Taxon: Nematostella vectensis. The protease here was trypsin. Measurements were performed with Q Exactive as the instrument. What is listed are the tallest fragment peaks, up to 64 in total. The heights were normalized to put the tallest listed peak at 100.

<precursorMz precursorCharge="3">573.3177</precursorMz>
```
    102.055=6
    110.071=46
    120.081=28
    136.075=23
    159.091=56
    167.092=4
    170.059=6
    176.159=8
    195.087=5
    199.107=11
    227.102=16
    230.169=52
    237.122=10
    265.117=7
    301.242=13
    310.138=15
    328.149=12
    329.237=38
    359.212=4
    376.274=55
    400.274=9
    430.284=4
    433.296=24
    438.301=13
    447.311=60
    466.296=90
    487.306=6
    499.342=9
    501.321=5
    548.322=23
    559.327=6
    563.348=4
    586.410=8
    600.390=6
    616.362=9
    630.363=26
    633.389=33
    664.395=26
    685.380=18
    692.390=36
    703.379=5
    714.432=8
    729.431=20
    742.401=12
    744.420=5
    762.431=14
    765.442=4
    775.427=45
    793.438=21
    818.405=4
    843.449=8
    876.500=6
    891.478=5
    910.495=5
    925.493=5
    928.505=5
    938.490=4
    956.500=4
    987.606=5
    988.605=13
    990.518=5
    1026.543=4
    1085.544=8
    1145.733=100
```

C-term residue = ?
Lysine, written K.

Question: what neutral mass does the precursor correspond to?
Subtract 1.00728 from the m/z and multiply the result by 3: 1716.931 Da.

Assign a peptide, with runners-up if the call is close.
(+229.16)-VHPETYEWAK(+229.16)
Certainty: very high, 99%

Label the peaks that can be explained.
102.055 [immonium E]; 110.071 [immonium H]; 136.075 [immonium Y]; 159.091 [immonium W]; 199.107 [PE-CO internal]; 227.102 [PE internal]; 230.169 [whole tag]; 237.122 [TY-CO internal]; 265.117 [TY internal]; 301.242 [a1]; 310.138 [PET-H2O internal]; 328.149 [PET internal]; 329.237 [b1]; 376.274 [y1]; 430.284 [y2-NH3]; 438.301 [a2]; 447.311 [y2]; 466.296 [b2]; 563.348 [b3]; 616.362 [y3-NH3]; 633.389 [y3]; 664.395 [a4]; 692.390 [b4]; 744.420 [y4-H2O]; 762.431 [y4]; 765.442 [a5]; 775.427 [b5-H2O]; 793.438 [b5]; 925.493 [y5]; 928.505 [a6]; 938.490 [b6-H2O]; 956.500 [b6]; 1026.543 [y6]; 1085.544 [b7]

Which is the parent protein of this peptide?
Suppressor of Ty 6 homolog (NEMVEDRAFT_v1g192816, A7SRR7), residues 904 to 913.

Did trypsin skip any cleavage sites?
No missed sites.

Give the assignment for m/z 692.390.
The peak at m/z 692.390 is assigned to b4, which represents the first 4 residues (VHPE), charge 1+.